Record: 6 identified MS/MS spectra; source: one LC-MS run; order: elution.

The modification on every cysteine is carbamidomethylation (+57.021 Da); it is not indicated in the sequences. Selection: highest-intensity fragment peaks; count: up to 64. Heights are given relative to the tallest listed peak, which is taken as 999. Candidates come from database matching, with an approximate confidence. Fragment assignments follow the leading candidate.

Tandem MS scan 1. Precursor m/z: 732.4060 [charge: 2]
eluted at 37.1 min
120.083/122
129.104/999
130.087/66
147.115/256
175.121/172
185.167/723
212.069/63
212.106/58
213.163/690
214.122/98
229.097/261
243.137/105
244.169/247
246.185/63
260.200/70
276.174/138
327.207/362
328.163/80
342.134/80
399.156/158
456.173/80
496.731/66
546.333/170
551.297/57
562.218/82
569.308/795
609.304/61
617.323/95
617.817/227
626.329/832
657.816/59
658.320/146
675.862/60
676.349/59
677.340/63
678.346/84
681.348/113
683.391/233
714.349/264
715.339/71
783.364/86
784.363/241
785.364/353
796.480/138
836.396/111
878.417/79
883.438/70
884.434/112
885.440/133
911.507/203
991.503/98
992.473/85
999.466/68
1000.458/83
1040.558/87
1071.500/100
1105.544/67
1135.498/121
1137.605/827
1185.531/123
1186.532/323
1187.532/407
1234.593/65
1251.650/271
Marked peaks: 147.115 is y1, 260.200 is y2, 546.333 is y5, 683.391 is y6, 796.480 is y7, 911.507 is y8, 1040.558 is y9, 1137.605 is y10, 569.308 is y10^2, 1251.650 is y11, 626.329 is y11^2, 675.862 is y12^2, 213.163 is b2, 327.207 is b3, 129.104 is y1-H2O, 130.087 is y1-NH3, 617.323 is y11-H2O^2, 617.817 is y11-NH3^2, 185.167 is a2, 212.106 is internal-NP, 214.122 is internal-VN, 342.134 is internal-PED
Best match: LVNPEDIHSQAIK [99%]

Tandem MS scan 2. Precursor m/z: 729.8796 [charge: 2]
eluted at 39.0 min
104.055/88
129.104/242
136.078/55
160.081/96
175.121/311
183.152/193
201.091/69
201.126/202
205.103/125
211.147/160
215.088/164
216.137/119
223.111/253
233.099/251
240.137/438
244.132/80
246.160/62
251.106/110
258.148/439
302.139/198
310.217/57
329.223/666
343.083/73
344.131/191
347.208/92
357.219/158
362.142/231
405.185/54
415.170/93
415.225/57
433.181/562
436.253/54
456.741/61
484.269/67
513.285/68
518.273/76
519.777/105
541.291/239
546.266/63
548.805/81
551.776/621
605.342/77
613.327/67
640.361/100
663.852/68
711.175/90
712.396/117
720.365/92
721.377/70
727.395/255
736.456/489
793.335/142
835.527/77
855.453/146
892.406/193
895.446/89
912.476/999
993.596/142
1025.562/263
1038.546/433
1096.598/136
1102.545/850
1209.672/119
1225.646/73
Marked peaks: 175.121 is y1, 793.335 is y6, 892.406 is y7, 1102.545 is y9, 551.776 is y9^2, 201.126 is b2, 258.148 is b3, 357.219 is b4, 1038.546 is y9-CH4SO, 519.777 is y9-CH4SO^2, 240.137 is b3-H2O, 329.223 is a4, 244.132 is internal-SGV, 310.217 is internal-VPI, 104.055 is immonium M
Best match: ISGVPIVNNM(ox)QDR [99%]

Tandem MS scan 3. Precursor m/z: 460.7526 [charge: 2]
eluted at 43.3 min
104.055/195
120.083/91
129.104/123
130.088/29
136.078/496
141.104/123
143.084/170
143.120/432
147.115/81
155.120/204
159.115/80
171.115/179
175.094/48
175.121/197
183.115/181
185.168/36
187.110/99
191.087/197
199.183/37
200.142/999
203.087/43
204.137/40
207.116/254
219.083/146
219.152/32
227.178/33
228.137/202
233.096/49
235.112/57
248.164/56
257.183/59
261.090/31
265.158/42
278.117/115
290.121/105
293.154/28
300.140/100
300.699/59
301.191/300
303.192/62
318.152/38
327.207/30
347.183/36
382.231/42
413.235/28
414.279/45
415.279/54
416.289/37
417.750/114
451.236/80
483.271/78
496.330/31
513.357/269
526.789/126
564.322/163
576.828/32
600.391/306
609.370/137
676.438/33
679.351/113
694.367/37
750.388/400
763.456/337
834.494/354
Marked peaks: 175.121 is y1, 451.236 is y3, 564.322 is y4, 679.351 is y5, 750.388 is y6, 171.115 is b2, 143.120 is a2, 120.083 is immonium F
Best match: AVADIFER [99%]
Likely interfering peptide: NIVSMAYSPLKR (3+, m/z 460.26): 228.137 is b2, 327.207 is b3, 513.357 is y4, 600.391 is y5, 763.456 is y6, 834.494 is y7

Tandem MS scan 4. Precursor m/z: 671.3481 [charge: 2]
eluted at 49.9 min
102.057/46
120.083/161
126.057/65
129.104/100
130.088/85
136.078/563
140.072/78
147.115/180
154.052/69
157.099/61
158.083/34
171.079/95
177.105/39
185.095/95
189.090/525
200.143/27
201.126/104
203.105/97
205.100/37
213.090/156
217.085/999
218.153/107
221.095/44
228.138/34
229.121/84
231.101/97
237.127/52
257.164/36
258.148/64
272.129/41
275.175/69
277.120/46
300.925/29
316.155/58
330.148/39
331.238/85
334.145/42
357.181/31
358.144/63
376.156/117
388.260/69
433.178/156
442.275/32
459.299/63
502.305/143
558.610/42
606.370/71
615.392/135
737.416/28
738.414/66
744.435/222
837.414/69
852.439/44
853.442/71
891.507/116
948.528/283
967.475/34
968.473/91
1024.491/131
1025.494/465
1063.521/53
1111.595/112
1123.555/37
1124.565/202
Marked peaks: 147.115 is y1, 275.175 is y2, 388.260 is y3, 502.305 is y4, 615.392 is y5, 744.435 is y6, 891.507 is y7, 948.528 is y8, 1111.595 is y9, 231.101 is b2, 129.104 is y1-H2O, 130.088 is y1-NH3, 257.164 is y2-H2O, 258.148 is y2-NH3, 213.090 is b2-H2O, 376.156 is b3-H2O, 433.178 is b4-H2O, 102.057 is a1, 203.105 is a2, 334.145 is internal-GFE, 357.181 is internal-EIN, 120.083 is immonium F, 136.078 is immonium Y
Best match: ETYGFEINLQK [99%]
Likely interfering peptide: SEVGDDMFQLAK (2+, m/z 670.32): 217.085 is b2, 218.153 is y2, 316.155 is b3, 331.238 is y3, 459.299 is y4, 606.370 is y5, 737.416 is y6, 852.439 is y7, 967.475 is y8, 1024.491 is y9, 1123.555 is y10

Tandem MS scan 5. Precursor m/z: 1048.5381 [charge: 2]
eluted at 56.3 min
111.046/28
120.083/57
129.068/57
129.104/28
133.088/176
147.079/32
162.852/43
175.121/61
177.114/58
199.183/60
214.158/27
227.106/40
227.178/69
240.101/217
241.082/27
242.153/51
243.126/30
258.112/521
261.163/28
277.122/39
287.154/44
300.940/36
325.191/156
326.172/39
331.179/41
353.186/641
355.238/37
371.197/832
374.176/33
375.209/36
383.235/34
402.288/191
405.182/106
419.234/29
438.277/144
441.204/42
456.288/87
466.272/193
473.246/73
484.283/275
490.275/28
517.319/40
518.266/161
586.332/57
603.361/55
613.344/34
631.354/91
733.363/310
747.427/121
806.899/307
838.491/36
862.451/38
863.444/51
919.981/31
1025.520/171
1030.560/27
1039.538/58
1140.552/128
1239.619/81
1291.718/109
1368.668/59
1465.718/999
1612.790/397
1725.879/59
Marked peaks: 175.121 is y1, 402.288 is y3, 517.319 is y4, 747.427 is y6, 862.451 is y7, 1025.520 is y8, 1140.552 is y9, 1239.619 is y10, 1368.668 is y11, 1465.718 is y12, 733.363 is y12^2, 1612.790 is y13, 806.899 is y13^2, 1725.879 is y14, 863.444 is y14^2, 919.981 is y15^2, 258.112 is b2, 371.197 is b3, 484.283 is b4, 631.354 is b5, 240.101 is b2-H2O, 241.082 is b2-NH3, 353.186 is b3-H2O, 466.272 is b4-H2O, 613.344 is b5-H2O, 456.288 is a4, 603.361 is a5, 1039.538 is parent-H2O^2, 199.183 is internal-LI-CO, 214.158 is internal-QL-CO, 227.106 is internal-PE, 227.178 is internal-LI, 242.153 is internal-QL, 261.163 is internal-IF, 355.238 is internal-QLI, 374.176 is internal-FPE, 441.204 is internal-PEVD, 473.246 is internal-FPEV, 120.083 is immonium F
Best match: EQLIFPEVDYDMVDKVR [99%]

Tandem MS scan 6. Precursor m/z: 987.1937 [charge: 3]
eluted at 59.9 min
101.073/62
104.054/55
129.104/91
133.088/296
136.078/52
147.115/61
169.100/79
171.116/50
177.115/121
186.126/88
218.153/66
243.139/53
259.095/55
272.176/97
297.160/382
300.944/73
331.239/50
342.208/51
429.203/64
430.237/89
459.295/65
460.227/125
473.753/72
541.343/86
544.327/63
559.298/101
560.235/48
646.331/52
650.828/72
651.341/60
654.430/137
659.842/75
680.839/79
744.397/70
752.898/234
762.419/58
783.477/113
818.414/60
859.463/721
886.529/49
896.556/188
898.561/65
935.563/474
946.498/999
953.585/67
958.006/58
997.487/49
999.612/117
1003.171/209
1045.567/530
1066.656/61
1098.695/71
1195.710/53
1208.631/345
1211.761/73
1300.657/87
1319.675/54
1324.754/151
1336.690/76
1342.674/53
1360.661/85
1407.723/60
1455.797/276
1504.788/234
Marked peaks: 147.115 is y1, 218.153 is y2, 331.239 is y3, 459.295 is y4, 762.419 is y7, 859.463 is y8, 430.237 is y8^2, 946.498 is y9, 473.753 is y9^2, 1045.567 is y10, 1208.631 is y11, 1336.690 is y12, 1407.723 is y13, 1504.788 is y14, 752.898 is y14^2, 818.414 is y15^2, 541.343 is b5, 654.430 is b6, 783.477 is b7, 896.556 is b8, 953.585 is b9, 1066.656 is b10, 1195.710 is b11, 1324.754 is b12, 1455.797 is b13, 958.006 is b17^2, 129.104 is y1-H2O, 744.397 is y7-H2O, 1319.675 is y12-NH3, 659.842 is y12-H2O^2, 297.160 is b3-H2O, 935.563 is b9-H2O, 169.100 is internal-PA, 171.116 is internal-IG, 243.139 is internal-LE, 259.095 is internal-EE, 342.208 is internal-DLL, 429.203 is internal-GLEE, 460.227 is internal-PAQY, 559.298 is internal-PAQYV, 646.331 is internal-PAQYVS, 101.073 is immonium Q, 104.054 is immonium M, 136.078 is immonium Y
Best match: AKDLLLEIGLEEMPAQYVSPSSEQLAK [99%]

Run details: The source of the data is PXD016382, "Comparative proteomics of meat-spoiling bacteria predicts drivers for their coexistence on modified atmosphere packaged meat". Experimental condition: material: bacterial cells; medium: meat simulation medium; time: exponential growth phase. Digest: trypsin. Instrument: Q Exactive HF-X, HCD.